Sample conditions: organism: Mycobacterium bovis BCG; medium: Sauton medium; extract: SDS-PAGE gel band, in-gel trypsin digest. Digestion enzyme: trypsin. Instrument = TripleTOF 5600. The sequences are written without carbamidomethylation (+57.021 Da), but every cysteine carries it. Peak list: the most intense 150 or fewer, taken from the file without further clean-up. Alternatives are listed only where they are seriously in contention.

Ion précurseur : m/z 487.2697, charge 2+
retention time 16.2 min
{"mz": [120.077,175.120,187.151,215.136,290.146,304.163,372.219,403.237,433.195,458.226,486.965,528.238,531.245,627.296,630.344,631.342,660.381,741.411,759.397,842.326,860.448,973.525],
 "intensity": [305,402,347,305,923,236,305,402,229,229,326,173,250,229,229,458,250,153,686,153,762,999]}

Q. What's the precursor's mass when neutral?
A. 972.525 Da, calculated as (m/z − 1.00728) × 2.

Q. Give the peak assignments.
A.
y1 +R: 175.120
y2 +D: 290.146
y3 +L: 403.237
y5 +DL: 631.342
y6 +Q: 759.397
y7 +T: 860.448
b2 +IT: 215.136
b4 +QD: 458.226

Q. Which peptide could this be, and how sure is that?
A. ITQDLLDR
Probability correct: 0.99
Alternatives: none in contention

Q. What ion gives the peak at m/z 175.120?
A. m/z 175.120 is labelled y1, which refers to the last residue (R), charge 1+.

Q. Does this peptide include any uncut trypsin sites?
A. Count: 0.

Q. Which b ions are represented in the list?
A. b2 and b4.

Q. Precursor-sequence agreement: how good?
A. Since the calculated m/z is 487.2693, the error works out to +0.9 ppm.